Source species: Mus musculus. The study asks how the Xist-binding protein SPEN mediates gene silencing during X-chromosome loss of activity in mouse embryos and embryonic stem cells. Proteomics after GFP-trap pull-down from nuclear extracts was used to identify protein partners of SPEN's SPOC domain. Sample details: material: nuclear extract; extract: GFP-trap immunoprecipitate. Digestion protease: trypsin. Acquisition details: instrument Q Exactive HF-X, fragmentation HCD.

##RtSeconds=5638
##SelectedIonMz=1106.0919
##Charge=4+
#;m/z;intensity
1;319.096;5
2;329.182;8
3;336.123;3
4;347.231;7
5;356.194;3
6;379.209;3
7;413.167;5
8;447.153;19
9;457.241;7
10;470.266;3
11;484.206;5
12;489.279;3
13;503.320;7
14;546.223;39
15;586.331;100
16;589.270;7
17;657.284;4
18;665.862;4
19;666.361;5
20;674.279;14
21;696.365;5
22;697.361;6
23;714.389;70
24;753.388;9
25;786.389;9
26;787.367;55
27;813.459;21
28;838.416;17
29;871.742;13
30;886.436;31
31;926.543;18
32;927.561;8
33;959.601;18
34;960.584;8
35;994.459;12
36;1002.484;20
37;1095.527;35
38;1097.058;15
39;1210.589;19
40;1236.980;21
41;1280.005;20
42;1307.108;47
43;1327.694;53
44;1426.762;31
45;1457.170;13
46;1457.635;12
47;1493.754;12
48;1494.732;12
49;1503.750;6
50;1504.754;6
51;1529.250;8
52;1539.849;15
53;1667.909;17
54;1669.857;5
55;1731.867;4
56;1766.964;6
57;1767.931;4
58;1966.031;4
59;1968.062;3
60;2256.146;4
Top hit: TNIQKEATWTMSNITAGRQDQIQQVVNHGLVPFLVGVLSK
Probability: 0.60
Measured neutral mass: 4420.338 Da
Identified fragments: y3 (347.23) | y5 (503.32) | y9 (959.60) | b3 (329.18) | b4 (457.24) | b6 (714.39) | b18++ (1002.48) | b31++ (1731.87) | b6-H2O (696.37) | b6-NH3 (697.36)